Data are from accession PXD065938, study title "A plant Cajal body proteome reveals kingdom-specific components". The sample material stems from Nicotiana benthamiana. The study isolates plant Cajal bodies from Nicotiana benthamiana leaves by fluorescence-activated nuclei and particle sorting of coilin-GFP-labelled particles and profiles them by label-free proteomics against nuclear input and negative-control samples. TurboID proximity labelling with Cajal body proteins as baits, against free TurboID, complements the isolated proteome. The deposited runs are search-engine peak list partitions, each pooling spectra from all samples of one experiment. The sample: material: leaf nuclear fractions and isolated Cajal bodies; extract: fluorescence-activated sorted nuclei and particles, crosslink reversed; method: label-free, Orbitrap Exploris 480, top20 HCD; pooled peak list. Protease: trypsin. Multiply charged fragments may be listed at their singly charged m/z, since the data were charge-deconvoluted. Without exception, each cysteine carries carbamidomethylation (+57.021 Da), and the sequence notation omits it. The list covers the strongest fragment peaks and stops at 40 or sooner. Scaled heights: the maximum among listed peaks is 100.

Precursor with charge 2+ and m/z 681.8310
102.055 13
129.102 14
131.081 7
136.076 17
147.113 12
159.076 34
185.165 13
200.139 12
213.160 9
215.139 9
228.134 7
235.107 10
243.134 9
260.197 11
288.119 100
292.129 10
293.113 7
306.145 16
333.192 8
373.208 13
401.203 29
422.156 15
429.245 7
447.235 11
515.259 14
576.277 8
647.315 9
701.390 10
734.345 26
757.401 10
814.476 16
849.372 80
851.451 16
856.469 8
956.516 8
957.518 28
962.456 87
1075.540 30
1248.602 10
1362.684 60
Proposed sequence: TGEIIDSAENWK
Assignment confidence: 99%
Formula: C59H91N15O22 | Theoretical neutral mass: 1361.6463 Da | Precursor error: +0.8 ppm | Bond coverage: 10 of 11 | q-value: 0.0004
Peak annotations: 288.12 -> b3 | 962.46 -> y8 | 849.37 -> y7 | 159.08 -> b2 | 1075.54 -> y9 | 401.20 -> b4 | 734.35 -> y6 | 129.10 -> y1-18 | 102.06 -> imm E | 373.21 -> a4 | 147.11 -> y1 | 447.24 -> y3 | 243.13 -> internal EI | 647.32 -> y5 | 215.14 -> internal EI-28 | 333.19 -> y2 | 576.28 -> y4 | 131.08 -> a2